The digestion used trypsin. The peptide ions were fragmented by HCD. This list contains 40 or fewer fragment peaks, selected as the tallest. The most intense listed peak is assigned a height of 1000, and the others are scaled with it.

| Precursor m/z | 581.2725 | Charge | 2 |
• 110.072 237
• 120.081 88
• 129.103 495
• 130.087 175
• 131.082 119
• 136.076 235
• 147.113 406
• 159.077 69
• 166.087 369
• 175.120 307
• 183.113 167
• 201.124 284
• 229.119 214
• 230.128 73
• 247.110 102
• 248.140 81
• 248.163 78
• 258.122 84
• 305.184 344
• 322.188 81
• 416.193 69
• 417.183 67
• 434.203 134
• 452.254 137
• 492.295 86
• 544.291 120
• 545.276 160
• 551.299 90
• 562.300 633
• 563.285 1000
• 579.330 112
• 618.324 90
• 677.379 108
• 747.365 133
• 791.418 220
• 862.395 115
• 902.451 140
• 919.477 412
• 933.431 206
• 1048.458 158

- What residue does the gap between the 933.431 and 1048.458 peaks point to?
  The gap comes to 115.027. The residue that fits is aspartate (D), residue mass 115.027.

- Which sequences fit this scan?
  LDADEENVTR (almost certain)

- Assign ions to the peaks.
  175.120 y1+; 618.324 y5+; 747.365 y6+; 862.395 y7+; 933.431 y8+; 1048.458 y9+; 229.119 b2+; 201.124 a2+